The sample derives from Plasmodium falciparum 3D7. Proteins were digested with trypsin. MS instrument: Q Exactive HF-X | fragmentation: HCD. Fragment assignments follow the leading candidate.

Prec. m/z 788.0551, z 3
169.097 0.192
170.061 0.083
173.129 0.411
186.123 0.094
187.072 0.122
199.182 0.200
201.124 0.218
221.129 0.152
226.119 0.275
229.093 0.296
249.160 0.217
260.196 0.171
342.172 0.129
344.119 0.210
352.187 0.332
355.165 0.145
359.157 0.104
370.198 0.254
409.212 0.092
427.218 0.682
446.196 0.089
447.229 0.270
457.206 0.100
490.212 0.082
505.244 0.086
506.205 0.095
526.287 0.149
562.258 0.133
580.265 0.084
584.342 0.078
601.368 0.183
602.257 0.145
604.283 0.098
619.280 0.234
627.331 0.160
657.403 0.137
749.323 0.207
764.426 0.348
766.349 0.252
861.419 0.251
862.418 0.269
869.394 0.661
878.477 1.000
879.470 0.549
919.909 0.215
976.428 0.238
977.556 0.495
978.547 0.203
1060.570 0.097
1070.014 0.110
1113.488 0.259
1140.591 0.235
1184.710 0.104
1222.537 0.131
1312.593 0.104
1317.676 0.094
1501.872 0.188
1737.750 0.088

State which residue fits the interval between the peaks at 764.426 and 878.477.
The residue mass of asparagine (N) is 114.043, which matches the gap of 114.051.

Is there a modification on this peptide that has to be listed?
No modification to report.

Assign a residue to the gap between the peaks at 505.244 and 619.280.
gap=114.036; residue=asparagine (N); residue mass=114.043

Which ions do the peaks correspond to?
260.196 -> y2, 601.368 -> y5, 764.426 -> y6, 878.477 -> y7, 977.556 -> y8, 1140.591 -> y9, 505.244 -> b4, 619.280 -> b5, 766.349 -> b6, 1222.537 -> b10, 584.342 -> y5-NH3, 602.257 -> b5-NH3, 749.323 -> b6-NH3, 861.419 -> b7-H2O, 862.418 -> b7-NH3, 249.160 -> a2, 344.119 -> internal NND, 457.206 -> internal INND

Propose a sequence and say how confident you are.
IYNNNFINNDYVNYNNILK (prob. 0.99)

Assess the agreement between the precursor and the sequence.
From the calculated m/z, 788.0536, an error of +1.9 ppm follows.